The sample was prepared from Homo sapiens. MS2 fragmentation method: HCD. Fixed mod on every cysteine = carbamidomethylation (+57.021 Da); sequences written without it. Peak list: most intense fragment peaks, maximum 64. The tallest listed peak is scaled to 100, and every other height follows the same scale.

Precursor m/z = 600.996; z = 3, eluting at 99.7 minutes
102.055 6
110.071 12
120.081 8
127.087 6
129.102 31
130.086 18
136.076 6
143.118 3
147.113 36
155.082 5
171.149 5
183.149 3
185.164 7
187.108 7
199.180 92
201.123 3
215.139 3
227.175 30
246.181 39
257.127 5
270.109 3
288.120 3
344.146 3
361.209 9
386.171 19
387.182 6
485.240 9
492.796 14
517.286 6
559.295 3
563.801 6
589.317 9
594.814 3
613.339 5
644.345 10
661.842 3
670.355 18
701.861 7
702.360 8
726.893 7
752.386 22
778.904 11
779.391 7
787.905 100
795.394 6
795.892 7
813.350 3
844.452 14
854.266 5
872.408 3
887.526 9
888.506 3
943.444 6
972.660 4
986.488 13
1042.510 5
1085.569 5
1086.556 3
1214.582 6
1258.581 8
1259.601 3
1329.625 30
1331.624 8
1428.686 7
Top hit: LIATDVASRGLDVEDVK
Confidence: very high
Runners-up: none in contention
Mods: none; Molecular formula: C77H133N21O28; Calculated mass: 1799.9629 Da; Matched intensity: 61%; Backbone bonds with an ion: 11 of 16; Measured neutral mass: 1799.966 Da; Residues the ladder does not order: S8-D12, V13-E14
Marked peaks:
147.113 y1+
246.181 y2+
361.209 y3+
589.317 y5+
559.295 y10++
594.814 y11++
644.345 y12++
701.861 y13++
752.386 y14++
787.905 y15++
844.452 y16++
227.175 b2+
129.102 y1-H2O+
130.086 y1-NH3+
778.904 y15-H2O++
779.391 y15-NH3++
199.180 a2+
270.109 internal ATD-H2O
288.120 internal ATD
344.146 internal DVE
102.055 imm(E)
702.360 y13++ iso1